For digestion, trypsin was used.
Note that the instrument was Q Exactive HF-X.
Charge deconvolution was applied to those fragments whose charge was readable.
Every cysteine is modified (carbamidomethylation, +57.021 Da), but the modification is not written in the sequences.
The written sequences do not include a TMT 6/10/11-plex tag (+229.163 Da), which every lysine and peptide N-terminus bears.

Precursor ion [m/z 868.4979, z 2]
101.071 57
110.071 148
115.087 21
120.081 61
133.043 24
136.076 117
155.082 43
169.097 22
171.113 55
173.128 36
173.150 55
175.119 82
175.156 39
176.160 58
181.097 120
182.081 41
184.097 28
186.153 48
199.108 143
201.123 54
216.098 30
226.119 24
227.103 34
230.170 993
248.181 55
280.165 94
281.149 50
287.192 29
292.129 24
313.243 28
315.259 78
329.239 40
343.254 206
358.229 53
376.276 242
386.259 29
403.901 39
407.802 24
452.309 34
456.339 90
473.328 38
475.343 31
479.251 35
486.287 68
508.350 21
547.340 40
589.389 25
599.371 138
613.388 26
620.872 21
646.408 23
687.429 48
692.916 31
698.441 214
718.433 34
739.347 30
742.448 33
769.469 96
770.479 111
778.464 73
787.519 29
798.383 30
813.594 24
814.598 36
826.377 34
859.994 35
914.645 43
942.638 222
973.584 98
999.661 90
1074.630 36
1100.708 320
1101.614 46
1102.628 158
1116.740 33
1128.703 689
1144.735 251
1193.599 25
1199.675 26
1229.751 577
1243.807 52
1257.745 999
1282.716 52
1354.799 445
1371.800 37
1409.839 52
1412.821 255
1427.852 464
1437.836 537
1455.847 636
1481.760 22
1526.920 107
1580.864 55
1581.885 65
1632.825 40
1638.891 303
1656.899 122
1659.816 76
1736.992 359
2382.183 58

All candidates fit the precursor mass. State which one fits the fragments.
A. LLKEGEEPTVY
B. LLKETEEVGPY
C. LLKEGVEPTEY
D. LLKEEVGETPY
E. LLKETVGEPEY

LLKEGEEPTVY, option A. Matched b and y ion counts: 12 for A, 5 for B, 6 for C, 5 for D and 5 for E.

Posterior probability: 99%
Assignments:
  136.08 imm. Y
  182.08 y1
  230.17 whole tag
  281.15 y2
  315.26 a1
  343.25 b1
  456.34 b2
  479.25 y4
  813.59 b3
  914.65 a4
  942.64 b4
  999.66 b5
  1100.71 a6
  1128.70 b6
  1229.75 a7
  1257.75 b7
  1354.80 b8
  1427.85 a9
  1437.84 b9-H2O
  1455.85 b9